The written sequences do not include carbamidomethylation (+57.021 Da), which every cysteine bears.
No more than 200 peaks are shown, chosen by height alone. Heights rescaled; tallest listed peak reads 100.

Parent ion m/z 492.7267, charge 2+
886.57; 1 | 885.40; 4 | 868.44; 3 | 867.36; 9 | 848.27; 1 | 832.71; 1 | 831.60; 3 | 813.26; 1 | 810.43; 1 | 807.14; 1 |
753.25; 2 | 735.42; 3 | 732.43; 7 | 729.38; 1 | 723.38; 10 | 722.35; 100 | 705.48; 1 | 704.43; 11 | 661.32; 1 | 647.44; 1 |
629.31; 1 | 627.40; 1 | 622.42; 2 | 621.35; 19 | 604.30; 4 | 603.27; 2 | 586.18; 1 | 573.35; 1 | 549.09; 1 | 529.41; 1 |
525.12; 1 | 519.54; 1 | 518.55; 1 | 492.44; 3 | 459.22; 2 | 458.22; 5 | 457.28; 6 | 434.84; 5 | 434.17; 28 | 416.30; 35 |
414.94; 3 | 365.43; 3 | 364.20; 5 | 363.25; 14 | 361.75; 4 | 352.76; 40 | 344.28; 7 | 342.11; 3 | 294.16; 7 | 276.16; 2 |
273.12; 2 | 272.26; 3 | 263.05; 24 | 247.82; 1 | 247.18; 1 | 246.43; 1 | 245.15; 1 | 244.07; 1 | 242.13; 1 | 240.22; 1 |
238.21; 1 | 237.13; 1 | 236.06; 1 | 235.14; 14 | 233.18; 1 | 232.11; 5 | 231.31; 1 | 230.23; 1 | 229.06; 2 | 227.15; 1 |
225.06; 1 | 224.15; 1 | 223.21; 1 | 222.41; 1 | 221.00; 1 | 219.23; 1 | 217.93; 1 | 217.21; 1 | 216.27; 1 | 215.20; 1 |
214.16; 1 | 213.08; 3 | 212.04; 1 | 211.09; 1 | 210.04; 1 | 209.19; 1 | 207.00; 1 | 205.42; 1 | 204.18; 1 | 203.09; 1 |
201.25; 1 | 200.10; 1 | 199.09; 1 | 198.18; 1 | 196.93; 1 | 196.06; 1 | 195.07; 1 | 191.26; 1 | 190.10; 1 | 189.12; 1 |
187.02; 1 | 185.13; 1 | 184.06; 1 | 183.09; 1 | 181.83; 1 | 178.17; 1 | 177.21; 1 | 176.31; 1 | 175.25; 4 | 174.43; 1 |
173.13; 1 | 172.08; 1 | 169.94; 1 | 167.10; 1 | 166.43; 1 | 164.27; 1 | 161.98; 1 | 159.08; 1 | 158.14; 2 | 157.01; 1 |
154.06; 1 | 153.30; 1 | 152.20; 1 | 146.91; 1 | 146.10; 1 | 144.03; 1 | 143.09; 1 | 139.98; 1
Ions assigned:
ion	m/z
y1	175.25
y2	232.11
y3	363.25
y5	621.35
y6	722.35
y6++	361.75
y7	885.40
b2	263.05
b3	364.20
y1-NH3	158.14
y5-H2O	603.27
y6-H2O	704.43
y6-H2O++	352.76
y7-H2O	867.36
y7-H2O++	434.17
b6-H2O	735.42
a2	235.14
y5 iso1	622.42
y6-H2O iso1	705.48
y6 iso1	723.38
y7 iso1	886.57
Peptide call: VYTEEMGR
Posterior probability: 99%
Close rivals: none found
PTMs: none
Calculated monoisotopic mass: 983.4382 Da
Share of listed intensity explained: 67%
Cleavages seen: 6 of 7

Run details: The biological material was derived from Bacillus subtilis subsp. subtilis str. 168. Sample conditions: strain: 168; material: cells; medium: LB; extract: anti-FLAG affinity pull-down, in-gel tryptic digest. The digestion used trypsin. The spectra were recorded on Q Exactive Plus. Fragment tolerance: 0.5 m/z.